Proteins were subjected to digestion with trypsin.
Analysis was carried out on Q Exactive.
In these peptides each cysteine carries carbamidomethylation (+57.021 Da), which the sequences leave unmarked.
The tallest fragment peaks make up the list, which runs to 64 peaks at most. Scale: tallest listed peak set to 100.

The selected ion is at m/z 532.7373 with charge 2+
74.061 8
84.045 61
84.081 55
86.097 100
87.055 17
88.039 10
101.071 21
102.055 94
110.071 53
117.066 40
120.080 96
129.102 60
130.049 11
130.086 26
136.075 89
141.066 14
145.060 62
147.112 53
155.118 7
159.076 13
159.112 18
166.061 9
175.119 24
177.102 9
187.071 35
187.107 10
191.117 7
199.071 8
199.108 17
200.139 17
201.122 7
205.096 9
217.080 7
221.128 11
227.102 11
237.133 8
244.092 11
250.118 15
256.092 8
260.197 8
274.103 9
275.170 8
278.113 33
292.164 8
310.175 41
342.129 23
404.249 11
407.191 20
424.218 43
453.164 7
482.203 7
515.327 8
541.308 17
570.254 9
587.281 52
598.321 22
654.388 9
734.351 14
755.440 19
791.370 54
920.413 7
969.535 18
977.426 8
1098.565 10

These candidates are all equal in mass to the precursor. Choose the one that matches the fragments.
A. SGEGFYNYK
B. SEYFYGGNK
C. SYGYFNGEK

A (SGEGFYNYK). The counts of b and y ions that match are 10 for A, 3 for B and 2 for C.

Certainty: firm
Peak assignments: [(84.045, "imm(E-H2O)"), (84.081, "imm(K-NH3)"), (87.055, "imm(N)"), (102.055, "imm(E)"), (117.066, "a2"), (120.080, "imm(F)"), (129.102, "y1-H2O"), (130.086, "y1-NH3"), (136.075, "imm(Y)"), (145.060, "b2"), (147.112, "y1"), (244.092, "internal-GEG"), (256.092, "b3-H2O"), (274.103, "b3"), (292.164, "y2-H2O"), (310.175, "y2"), (407.191, "y3-NH3"), (424.218, "y3"), (482.203, "internal-GFYN"), (570.254, "y4-NH3"), (587.281, "y4"), (734.351, "y5"), (791.370, "y6"), (920.413, "y7"), (977.426, "y8")]
Likely also present: VSSEPEDVTIHSGLK/3 at m/z 533.28, with b2 187.107, y2 260.197, y4 404.249, y5 541.308, y6 654.388, y7 755.440, y9 969.535